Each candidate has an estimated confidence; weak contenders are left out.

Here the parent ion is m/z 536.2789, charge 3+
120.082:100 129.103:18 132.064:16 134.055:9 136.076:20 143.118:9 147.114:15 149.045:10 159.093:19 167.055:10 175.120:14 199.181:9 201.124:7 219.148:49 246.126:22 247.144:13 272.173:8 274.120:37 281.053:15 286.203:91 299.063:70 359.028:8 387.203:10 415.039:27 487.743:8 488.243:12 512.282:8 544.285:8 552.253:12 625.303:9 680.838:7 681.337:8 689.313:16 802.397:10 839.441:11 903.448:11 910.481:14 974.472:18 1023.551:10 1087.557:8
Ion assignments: y1 +K (147.114) | y5 (552.253) | y6 +H (689.313) | y7 +L (802.397) | y8 +T (903.448) | y9 +A (974.472) | y9^2+ (487.743) | y10 +L (1087.557) | y10^2+ (544.285) | y12^2+ +SW (680.838) | b2 +VF (247.144) | y1-H2O (129.103) | y8-CH4SO (839.441) | y9-CH4SO (910.481) | y10-CH4SO^2+ (512.282) | a2 (219.148) | internal SWL (387.203) | immonium F (120.082) | immonium W (159.093) | y12^2+ isotope (681.337)
Best hit: VFSWLATLHGSNM(+15.99)K (99%)
Modified residues: oxidation on M13 | Elemental formula: C73H111N19O20S | Calculated monoisotopic mass: 1605.7973 Da | Precursor mass error: +10.9 ppm | Matched intensity: 47% | Backbone bonds with an ion: 8 of 13 | Source protein: Cytochrome c oxidase subunit 1 (MT-CO1, P00395) | Stretches of unproven order: V1-F2, S3-W4, G10-M13

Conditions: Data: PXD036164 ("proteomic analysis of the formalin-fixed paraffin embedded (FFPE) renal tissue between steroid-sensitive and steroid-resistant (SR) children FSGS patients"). organism=Homo sapiens. Conditions of this sample: material: kidney biopsy, formalin-fixed paraffin-embedded; clinical group: focal segmental glomerulosclerosis (children). The digestion used trypsin. Measured on Q Exactive HF (HCD).